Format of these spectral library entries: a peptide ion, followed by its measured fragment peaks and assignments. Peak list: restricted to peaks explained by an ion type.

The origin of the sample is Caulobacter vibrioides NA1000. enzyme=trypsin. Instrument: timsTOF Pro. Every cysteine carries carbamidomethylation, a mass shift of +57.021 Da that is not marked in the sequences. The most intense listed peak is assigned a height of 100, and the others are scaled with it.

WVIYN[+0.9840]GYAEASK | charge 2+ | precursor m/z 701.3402
258.1594 [57] [a2]
286.1541 [60] [b2]
399.2319 [9] [b3]
668.3238 [12] [y6]
725.3492 [39] [y7]
840.3743 [38] [y8]
1003.4372 [100] [y9]
1116.5197 [44] [y10]
1215.5797 [9] [y11]
Est. probability: 0.99

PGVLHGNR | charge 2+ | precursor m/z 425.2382
254.1510 [17] [b3]
272.1320 [6] [y2-NH3]
298.6654 [11] [y5++]
309.1306 [5] [int. HGN]
346.1821 [57] [y3]
348.2001 [4] [y6++]
466.2143 [8] [y4-NH3]
483.2389 [100] [y4]
596.3249 [100] [y5]
695.3925 [34] [y6]
752.4156 [98] [y7]
Est. probability: 0.99

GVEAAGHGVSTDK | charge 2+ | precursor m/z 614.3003
286.1353 [7] [b3]
304.1141 [2] [int. STD]
357.1806 [12] [b4]
363.1856 [2] [y3]
427.2152 [2] [y9-H2O++]
450.2209 [7] [y4]
471.7372 [4] [y10++]
527.2511 [5] [y11-H2O++]
536.2589 [6] [y11++]
549.2942 [2] [y5]
577.2878 [2] [y12-NH3++]
622.2925 [2] [b7]
743.3713 [6] [y7]
778.3848 [2] [b9]
800.3867 [18] [y8]
847.4106 [2] [b10-H2O]
871.4279 [11] [y9]
942.4608 [11] [y10]
1071.5114 [24] [y11]
1227.5999 [100] [prec]
Est. probability: 0.99